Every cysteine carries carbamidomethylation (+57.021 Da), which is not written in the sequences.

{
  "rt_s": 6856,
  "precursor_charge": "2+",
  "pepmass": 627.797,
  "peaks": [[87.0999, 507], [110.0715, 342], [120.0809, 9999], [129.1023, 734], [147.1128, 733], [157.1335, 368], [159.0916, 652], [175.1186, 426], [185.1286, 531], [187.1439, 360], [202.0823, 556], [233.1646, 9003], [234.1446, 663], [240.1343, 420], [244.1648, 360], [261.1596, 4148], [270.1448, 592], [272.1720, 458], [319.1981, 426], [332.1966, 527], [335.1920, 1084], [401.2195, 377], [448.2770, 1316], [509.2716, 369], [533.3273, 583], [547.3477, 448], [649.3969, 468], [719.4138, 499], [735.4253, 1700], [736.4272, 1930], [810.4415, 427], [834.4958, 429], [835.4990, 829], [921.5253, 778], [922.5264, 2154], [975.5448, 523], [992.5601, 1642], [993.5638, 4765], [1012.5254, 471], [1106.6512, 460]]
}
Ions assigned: 147.1128 y1 +K, 319.1981 y3 +TA, 533.3273 y5 +TL, 719.4138 y6 +W, 129.1023 y1-H2O, 159.0916 Imm-W
Best match: M[Oxidation]SDWWTLTAK (0.45) / MSDW[Oxidation]WTLTAK (0.15) / something unlisted (0.40)
The site of the modification is ambiguous.

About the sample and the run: Proteolysis: trypsin. Analysis was carried out on Q Exactive Plus.